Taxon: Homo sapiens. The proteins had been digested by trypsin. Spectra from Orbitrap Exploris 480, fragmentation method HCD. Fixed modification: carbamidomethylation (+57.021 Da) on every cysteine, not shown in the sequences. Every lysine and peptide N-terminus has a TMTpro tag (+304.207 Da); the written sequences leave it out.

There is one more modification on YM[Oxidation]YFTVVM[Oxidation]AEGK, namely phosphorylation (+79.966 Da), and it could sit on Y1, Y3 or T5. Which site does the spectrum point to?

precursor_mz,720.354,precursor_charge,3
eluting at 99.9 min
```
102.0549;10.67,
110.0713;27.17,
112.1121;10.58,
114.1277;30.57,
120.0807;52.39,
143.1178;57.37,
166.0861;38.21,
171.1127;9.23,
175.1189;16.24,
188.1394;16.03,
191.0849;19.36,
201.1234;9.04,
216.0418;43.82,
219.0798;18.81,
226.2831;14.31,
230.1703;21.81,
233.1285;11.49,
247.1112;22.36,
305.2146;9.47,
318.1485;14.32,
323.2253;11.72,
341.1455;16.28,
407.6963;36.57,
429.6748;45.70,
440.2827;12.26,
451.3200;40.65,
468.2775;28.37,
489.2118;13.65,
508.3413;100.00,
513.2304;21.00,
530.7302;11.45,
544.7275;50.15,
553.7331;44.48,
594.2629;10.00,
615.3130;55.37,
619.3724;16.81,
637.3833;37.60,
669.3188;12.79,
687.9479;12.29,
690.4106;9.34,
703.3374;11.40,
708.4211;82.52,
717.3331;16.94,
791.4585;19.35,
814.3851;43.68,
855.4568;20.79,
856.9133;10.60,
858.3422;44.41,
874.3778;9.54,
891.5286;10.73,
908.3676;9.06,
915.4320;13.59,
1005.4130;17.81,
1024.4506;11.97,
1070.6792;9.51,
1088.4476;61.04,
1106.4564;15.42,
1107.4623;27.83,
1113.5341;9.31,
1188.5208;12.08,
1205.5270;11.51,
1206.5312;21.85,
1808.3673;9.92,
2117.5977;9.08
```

The site that agrees with b1 at 468.2775 and b2 at 615.3130 is Y3 and not Y1. With the modification on Y3 there is a fit to b3 at 858.3422 and b4 at 1005.4130; with it on T5 there is not. Modification site Y3, peptide YM[Oxidation]Y[Phospho]FTVVM[Oxidation]AEGK.

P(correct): 99%
Identified fragments:
  102.0549 imm E
  120.0807 imm F
  216.0418 imm Y(ph)
  305.2146 intact tag
  318.1485 internal VM[Oxidation]A
  440.2827 a1
  451.3200 y1
  468.2775 b1
  508.3413 y2
  615.3130 b2
  619.3724 y3-H2O
  637.3833 y3
  690.4106 y4-H2O
  708.4211 y4
  791.4585 y5-CH4SO
  855.4568 y5
  858.3422 b3
  1005.4130 b4
  1088.4476 b5-H2O
  1106.4564 b5
  1205.5270 b6